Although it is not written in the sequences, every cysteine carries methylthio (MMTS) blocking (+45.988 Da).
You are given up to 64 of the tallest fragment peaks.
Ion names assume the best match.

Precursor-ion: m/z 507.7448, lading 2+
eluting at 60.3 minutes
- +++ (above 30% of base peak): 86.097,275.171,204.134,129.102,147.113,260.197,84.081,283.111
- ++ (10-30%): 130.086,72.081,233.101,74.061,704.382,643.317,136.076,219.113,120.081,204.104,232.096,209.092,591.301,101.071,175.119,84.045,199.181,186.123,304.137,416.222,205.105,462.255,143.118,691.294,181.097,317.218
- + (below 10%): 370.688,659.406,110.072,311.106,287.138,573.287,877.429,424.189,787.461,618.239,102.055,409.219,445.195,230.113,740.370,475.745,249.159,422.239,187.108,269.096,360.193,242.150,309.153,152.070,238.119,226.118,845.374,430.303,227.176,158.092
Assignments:
m/z 147.11: y1 +K
m/z 260.20: y2 +L
m/z 462.26: y4 +SD
m/z 591.30: y5 +E
m/z 704.38: y6 +L
m/z 311.11: b2 +M[+15.9949]Y
m/z 424.19: b3 +L
m/z 129.10: y1-H2O
m/z 130.09: y1-NH3
m/z 573.29: y5-H2O
m/z 360.19: b3-CH4SO
m/z 691.29: b6-CH4SO
m/z 283.11: a2
m/z 475.75: precursor-CH4SO²⁺
m/z 445.20: internal LESD
m/z 84.05: immonium E-H2O
m/z 84.08: immonium K-NH3
m/z 86.10: immonium L/I
m/z 102.06: immonium E
m/z 136.08: immonium Y
First choice: M[+15.9949]YLESDLK (confidence 0.99)
Mods: oxidation on M1
Molecular formula: C44H71N9O16S
Explained intensity: 47%
Cleavages seen: 5 of 7
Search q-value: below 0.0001
Protein's organism: Saccharomyces cerevisiae
Residues the ladder does not order: M1-Y2, S5-D6

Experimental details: The sample was taken from Saccharomyces cerevisiae. Recorded for this sample: material: whole cell lysate, affinity pulldown eluate; medium: YPD; time: mid-exponential phase. Peptides were produced with trypsin as the protease. Mass spectrometer: Q Exactive.